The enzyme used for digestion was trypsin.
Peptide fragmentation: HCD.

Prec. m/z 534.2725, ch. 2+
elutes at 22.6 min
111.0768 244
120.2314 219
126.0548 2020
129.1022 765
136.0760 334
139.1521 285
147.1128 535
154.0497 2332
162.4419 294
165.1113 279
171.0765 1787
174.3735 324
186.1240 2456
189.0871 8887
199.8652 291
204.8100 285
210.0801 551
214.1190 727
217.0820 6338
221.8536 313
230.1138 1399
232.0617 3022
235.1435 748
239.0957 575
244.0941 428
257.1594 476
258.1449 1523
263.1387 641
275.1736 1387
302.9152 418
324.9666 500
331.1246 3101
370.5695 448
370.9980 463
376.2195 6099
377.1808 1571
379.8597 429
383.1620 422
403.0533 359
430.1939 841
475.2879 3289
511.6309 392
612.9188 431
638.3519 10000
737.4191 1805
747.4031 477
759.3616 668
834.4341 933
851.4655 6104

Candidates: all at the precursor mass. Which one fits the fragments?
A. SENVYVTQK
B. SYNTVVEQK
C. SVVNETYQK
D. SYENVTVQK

Best fit: A
Match counts for b and y ions: 10 for A, 2 for B, 2 for C and 3 for D.

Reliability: confident, 99%
Peaks accounted for:
129.1022  y1-H2O
136.0760  immonium Y
147.1128  y1
186.1240  internal NV-CO
189.0871  a2
214.1190  internal NV
217.0820  b2
230.1138  internal TQ
235.1435  internal VY-CO
244.0941  internal EN
257.1594  y2-H2O
258.1449  y2-NH3
263.1387  internal VY
275.1736  y2
331.1246  b3
376.2195  y3
377.1808  internal NVY
430.1939  b4
475.2879  y4
638.3519  y5
737.4191  y6
834.4341  y7-NH3
851.4655  y7